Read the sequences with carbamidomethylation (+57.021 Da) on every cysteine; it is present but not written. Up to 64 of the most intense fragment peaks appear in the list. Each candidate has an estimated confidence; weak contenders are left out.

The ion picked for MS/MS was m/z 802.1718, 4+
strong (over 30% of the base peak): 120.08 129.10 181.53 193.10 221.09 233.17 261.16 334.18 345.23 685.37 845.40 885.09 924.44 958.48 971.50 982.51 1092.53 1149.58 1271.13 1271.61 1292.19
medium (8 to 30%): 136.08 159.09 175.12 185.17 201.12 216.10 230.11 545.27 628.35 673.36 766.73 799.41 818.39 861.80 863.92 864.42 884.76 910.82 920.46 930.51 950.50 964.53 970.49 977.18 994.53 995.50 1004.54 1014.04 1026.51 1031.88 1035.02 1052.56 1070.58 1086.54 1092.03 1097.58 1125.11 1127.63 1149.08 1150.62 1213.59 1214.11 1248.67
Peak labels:
175.12,y1 +R
345.23,y3 +GI
628.35,y6 +PAD
685.37,y7 +G
845.40,y8 +C
958.48,y9 +I
1086.54,y10 +Q
1014.04,y18^2
1070.58,y19^2 +L
1248.67,y23^2
1292.19,y24^2 +S
861.80,y24^3
910.82,y25^3 +F
982.51,y27^3 +TN
261.16,b2 +LF
334.18,y7-H2O^2
233.17,a2
216.10,internal TN
120.08,imm. F
Rank 1: LFTNFSGADLLKLTRDDVIQICGPADGIR (90%)
Modifications: only the fixed ones; Intensity explained: 41%; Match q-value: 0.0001; Protein: Alpha-globin transcription factor CP2 (TFCP2, Q12800); Location: 348-376; Organism: Homo sapiens; Neutral mass: 3204.658 Da

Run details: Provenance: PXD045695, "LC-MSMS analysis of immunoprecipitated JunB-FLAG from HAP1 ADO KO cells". The biological source of the sample is Homo sapiens. Sample conditions: strain: HAP1; material: cells; genotype: ADO knockout, transfected with JUNB-FLAG plasmid; health: chronic myelogenous leukemia derived cell line; treatment: non-targeting control siRNA; dose: 25 nM siRNA; medium: IMDM; extract: JUNB-FLAG immunoprecipitation (Flag-Trap), Arg-C digest. Acquired on Orbitrap Eclipse with HCD.